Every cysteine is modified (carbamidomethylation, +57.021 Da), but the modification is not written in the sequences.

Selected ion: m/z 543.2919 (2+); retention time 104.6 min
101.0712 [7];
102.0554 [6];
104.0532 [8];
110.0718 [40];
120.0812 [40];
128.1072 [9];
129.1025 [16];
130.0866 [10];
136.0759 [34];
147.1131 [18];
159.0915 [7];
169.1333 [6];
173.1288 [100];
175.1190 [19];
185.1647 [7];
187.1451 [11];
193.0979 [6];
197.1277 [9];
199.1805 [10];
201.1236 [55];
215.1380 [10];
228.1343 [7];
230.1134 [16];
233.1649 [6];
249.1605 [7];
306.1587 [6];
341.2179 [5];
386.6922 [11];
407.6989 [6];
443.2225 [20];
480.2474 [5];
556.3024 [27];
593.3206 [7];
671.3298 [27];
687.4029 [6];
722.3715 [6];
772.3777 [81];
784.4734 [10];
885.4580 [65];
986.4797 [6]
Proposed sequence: SLITDLHMR (99%)
Error: -0.6 ppm | Share of listed intensity explained: 65% | Backbone bonds with an ion: 7 of 8 | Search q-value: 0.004 | Organism: Gallus gallus | Observed mass: 1084.569 Da | Stretches of unproven order: S1-L2
Interpreted peaks: 104.0532: imm M, 110.0718: imm H, 173.1288: a2, 175.1190: y1, 187.1451: IT-CO internal, 197.1277: IT-H2O internal, 201.1236: b2, 215.1380: IT internal, 306.1587: y2, 386.6922: y6 2+, 443.2225: y3, 556.3024: y4, 671.3298: y5, 772.3777: y6, 885.4580: y7

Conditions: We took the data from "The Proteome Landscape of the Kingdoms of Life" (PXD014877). Recorded for this sample: organism: Gallus gallus; fraction: high-pH fraction 7. Proteolytic enzyme: trypsin. Measured on Q Exactive (HCD).